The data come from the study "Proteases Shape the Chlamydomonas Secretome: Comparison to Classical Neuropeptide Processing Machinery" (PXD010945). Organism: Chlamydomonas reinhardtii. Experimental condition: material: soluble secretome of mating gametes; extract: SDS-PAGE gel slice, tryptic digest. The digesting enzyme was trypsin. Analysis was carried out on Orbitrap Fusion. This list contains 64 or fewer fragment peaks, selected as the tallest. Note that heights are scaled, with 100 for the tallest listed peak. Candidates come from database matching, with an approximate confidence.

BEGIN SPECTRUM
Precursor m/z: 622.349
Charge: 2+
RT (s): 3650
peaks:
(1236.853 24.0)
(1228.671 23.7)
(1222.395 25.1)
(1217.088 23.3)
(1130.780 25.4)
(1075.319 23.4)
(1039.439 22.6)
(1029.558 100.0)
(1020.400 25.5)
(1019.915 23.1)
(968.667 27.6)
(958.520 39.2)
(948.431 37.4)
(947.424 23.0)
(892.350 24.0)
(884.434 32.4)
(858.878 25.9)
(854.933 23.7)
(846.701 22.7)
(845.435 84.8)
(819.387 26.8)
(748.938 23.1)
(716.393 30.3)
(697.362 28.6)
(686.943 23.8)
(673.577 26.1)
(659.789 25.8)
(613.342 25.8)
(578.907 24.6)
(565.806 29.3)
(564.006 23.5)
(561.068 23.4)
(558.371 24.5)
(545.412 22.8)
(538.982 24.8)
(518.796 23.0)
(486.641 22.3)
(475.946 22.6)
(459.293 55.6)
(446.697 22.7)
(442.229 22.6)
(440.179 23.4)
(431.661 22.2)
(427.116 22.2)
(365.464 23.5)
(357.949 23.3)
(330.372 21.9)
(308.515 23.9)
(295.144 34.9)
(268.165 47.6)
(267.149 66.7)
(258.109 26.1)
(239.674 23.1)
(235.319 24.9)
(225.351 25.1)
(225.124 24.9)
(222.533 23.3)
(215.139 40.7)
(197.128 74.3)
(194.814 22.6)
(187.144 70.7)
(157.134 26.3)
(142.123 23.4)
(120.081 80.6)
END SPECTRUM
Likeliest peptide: LTALEQEALQK - 99%
PTMs: none
Molecular formula: C54H94N14O19
Explained intensity: 31%
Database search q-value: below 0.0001
Observed mass: 1242.683 Da
Identified fragments: 1029.56 is y9; 845.44 is y7; 197.13 is b2-H2O; 187.14 is a2; 459.29 is y4; 268.17 is b3-H2O; 215.14 is b2; 958.52 is y8; 716.39 is y6; 565.81 is y10(2+); 613.34 is parent-H2O(2+); 442.23 is ALEQ internal